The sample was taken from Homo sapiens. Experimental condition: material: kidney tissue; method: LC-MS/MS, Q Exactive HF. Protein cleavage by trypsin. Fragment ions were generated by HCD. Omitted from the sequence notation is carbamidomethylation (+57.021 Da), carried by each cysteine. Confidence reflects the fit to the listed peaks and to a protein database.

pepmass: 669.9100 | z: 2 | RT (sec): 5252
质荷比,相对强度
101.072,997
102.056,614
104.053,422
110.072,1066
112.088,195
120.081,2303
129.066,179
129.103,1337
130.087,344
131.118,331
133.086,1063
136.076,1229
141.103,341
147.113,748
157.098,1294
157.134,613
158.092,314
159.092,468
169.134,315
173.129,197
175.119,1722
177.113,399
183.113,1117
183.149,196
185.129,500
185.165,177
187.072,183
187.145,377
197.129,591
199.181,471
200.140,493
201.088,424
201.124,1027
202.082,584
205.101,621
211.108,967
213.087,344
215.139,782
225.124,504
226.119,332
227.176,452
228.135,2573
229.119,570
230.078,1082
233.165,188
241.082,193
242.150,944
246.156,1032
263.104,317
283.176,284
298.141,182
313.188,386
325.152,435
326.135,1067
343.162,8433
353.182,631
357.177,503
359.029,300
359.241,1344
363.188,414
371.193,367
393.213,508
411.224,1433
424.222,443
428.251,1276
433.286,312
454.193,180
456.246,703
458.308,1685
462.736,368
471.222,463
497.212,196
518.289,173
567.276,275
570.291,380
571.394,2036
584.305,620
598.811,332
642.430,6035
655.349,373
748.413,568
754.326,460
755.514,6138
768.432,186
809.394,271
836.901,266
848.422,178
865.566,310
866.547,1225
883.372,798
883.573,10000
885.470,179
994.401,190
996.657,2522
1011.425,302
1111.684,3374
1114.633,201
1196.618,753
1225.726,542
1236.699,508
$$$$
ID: LNDIQLALVIAR
Confidence in the match: firm, 99%
Modifications: none
Chemical formula: C60H107N17O17
Cleavages seen: 11 of 11
Organism: Homo sapiens
Ions assigned:
175.119,y1
246.156,y2
359.241,y3
458.308,y4
571.394,y5
642.430,y6
755.514,y7
883.573,y8
996.657,y9
1111.684,y10
1225.726,y11
228.135,b2
343.162,b3
456.246,b4
584.305,b5
768.432,b7
158.092,y1-NH3
866.547,y8-NH3
211.108,b2-NH3
325.152,b3-H2O
326.135,b3-NH3
567.276,b5-NH3
200.140,a2
428.251,a4
157.134,LA-CO internal
185.129,LA internal
201.124,DI-CO internal
202.082,ND-CO internal
229.119,DI internal
230.078,ND internal
242.150,IQ internal
313.188,QLA internal
357.177,DIQ internal
471.222,NDIQ internal
101.072,Q immonium
112.088,R-NH3 immonium